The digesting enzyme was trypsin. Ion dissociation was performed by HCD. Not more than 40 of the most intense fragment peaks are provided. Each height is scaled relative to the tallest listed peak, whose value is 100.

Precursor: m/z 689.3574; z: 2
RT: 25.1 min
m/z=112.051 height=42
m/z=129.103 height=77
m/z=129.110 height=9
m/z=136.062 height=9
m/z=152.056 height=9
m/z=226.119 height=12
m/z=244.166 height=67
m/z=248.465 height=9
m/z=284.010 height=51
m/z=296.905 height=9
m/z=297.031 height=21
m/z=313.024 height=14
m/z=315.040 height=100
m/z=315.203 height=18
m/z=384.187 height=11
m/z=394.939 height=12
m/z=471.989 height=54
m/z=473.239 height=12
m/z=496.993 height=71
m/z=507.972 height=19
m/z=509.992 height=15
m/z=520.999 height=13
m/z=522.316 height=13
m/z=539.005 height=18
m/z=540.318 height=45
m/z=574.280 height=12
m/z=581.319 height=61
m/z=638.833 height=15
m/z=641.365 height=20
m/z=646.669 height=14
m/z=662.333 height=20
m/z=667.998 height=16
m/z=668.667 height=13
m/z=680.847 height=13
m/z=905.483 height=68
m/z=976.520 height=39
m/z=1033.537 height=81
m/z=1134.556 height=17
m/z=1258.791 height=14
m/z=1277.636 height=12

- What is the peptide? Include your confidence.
  TDKGATYTPQAPK (prob. 0.99)

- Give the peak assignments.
  1033.537 y10 | 129.103 y1-H2O | 905.483 y8 | 244.166 y2 | 581.319 y11²⁺ | 540.318 y5 | 976.520 y9 | 641.365 y6 | 315.203 y3 | 1134.556 b11 | 638.833 y12²⁺ | 680.847 p-NH3²⁺ | 226.119 internal PQ | 473.239 b5 | 574.280 b6 | 384.187 b4-H2O